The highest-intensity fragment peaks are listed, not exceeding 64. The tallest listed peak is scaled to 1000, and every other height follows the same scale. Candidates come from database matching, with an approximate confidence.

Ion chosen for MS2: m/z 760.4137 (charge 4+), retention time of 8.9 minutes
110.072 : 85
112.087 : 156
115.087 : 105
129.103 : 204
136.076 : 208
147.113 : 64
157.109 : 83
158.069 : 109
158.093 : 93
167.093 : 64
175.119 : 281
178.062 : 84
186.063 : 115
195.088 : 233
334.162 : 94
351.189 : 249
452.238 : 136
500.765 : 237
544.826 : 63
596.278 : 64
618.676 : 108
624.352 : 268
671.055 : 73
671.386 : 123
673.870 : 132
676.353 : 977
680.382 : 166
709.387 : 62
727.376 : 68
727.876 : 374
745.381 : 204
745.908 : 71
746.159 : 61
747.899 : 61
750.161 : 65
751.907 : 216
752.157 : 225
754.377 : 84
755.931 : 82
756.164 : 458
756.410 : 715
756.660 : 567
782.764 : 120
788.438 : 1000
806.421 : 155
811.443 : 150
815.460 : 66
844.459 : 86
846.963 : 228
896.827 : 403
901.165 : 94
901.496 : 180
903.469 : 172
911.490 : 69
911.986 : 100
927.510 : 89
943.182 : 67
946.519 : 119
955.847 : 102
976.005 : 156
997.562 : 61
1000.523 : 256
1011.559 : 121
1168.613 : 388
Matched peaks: 175.119 is y1 +R | 596.278 is y6 | 806.421 is y8 +PI | 903.469 is y9 +P | 452.238 is y9(2+) | 1000.523 is y10 +P | 500.765 is y10(2+) | 1168.613 is y12 +PA | 811.443 is y16(2+) | 846.963 is y17(2+) +A | 911.490 is y18(2+) +E | 976.005 is y19(2+) +E | 788.438 is y22(3+) +KKR | 896.827 is y25(3+) +PLD | 746.159 is y27(4+) +HR | 195.088 is b2 +GH | 351.189 is b3 +R | 676.353 is b6 +PLD | 544.826 is b9(2+) +KKR | 673.870 is b11(2+) +EE | 709.387 is b12(2+) +A | 624.352 is b16(3+) | 680.382 is b18(3+) +PA | 901.165 is b26(3+) | 157.109 is y1-H2O | 158.093 is y1-NH3 | 334.162 is b3-NH3 | 927.510 is b16-NH3(2+) | 1011.559 is b18-NH3(2+) | 167.093 is a2 | 756.164 is prec-NH3(4+) | 110.072 is imm. H | 112.087 is imm. R-NH3 | 136.076 is imm. Y | 756.410 is prec-NH3(4+)+i | 756.660 is prec-NH3(4+)+2i | 901.496 is b26(3+)+i | 911.986 is y18(2+)+i
Sequences that fit:
#1 GHRPLDKKREEAPSLRPAPPPISGGGYR (near certain, 99%)
Modified residues: none | Molecular formula: C133H216N44O38 | Monoisotopic mass: 3037.6322 Da | Share of listed intensity explained: 75% | Cleavages seen: 15 of 27 | Observed mass: 3037.626 Da | Residues whose order the peaks leave open: P4-D6, K7-R9, P13-R16, P17-A18, P21-I22, S23-G26

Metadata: Organism of origin: Homo sapiens. Experimental condition: material: peripheral blood mononuclear cell culture supernatant; treatment: untreated control; extract: secreted proteins; method: Q Exactive shotgun proteomics. Proteolysis: trypsin. MS/MS fragmentation: HCD.